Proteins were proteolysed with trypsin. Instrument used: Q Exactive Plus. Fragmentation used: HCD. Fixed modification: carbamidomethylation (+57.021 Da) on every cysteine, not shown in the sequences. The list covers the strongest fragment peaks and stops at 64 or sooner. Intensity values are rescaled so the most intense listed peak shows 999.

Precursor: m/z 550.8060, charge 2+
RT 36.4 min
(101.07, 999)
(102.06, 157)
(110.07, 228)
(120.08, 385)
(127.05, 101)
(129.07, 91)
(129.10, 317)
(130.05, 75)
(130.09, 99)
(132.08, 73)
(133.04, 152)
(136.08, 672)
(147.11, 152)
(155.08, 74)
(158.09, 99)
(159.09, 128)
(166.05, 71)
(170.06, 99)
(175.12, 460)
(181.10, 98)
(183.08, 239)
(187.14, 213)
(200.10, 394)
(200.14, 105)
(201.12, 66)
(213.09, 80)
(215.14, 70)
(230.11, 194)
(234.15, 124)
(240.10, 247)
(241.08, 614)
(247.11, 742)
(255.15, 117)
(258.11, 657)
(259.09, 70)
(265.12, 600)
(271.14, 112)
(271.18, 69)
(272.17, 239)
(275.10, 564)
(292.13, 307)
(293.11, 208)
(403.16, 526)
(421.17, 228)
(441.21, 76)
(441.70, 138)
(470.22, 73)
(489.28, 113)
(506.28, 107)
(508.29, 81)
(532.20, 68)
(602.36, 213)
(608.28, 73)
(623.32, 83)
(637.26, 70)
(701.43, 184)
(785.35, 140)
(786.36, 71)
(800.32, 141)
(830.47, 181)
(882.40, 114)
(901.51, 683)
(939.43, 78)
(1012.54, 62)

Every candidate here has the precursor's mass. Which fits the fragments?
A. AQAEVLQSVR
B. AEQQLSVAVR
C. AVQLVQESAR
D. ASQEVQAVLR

A: AQAEVLQSVR. Matching the b and y ions to the spectrum gives 8 for A, 1 for B, 1 for C and 1 for D.

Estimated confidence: 99%
Explained peaks: 101.07 Q immonium, 102.06 E immonium, 158.09 y1-NH3, 175.12 y1, 183.08 b2-NH3, 200.10 b2, 271.14 b3, 489.28 y4, 506.28 y9-H2O^2+, 602.36 y5, 701.43 y6, 830.47 y7, 901.51 y8, 1012.54 y9-NH3